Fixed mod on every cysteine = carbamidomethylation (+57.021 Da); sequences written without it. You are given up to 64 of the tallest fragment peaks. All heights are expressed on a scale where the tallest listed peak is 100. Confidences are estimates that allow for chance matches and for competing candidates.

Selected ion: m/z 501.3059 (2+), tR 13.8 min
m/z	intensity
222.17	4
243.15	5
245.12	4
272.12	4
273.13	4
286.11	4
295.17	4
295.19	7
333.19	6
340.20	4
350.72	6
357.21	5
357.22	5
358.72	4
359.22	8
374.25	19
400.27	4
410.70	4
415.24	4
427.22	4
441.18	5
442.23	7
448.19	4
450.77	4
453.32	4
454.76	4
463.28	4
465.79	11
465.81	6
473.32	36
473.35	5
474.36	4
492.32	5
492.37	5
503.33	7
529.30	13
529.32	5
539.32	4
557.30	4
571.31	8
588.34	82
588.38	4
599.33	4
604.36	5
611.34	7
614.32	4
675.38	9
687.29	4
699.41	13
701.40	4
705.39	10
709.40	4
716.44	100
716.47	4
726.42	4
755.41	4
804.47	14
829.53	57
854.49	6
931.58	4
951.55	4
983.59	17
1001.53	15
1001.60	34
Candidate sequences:
#1 ATIKDVAKR - very high, 99%
Modifications: none
Elemental formula: C43H80N14O13
Calculated mass: 1000.6029 Da
Matched intensity: 59%
Backbone bonds with an ion: 7 of 8
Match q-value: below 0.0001
Neutral mass: 1000.597 Da
Stretches of unproven order: K8-R9
Labelled peaks:
m/z 374.25: y3 +AKR
m/z 473.32: y4 +V
m/z 588.34: y5 +D
m/z 716.44: y6 +K
m/z 358.72: y6++
m/z 829.53: y7 +I
m/z 465.79: y8++ +T
m/z 529.30: b5
m/z 699.41: b7 +VA
m/z 357.22: y3-NH3
m/z 571.31: y5-NH3
m/z 611.34: b6-NH3
m/z 1001.60: parent
m/z 357.21: int. IKD

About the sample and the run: Organisms in this study: Saccharomyces cerevisiae and Escherichia coli str. K-12 substr. W3110. Conditions of this sample: extract: newly synthesised protein eluate (amino acid-blocked streptavidin beads). Protein cleavage by trypsin. The spectra were recorded on Bruker Daltonics timsTOF series.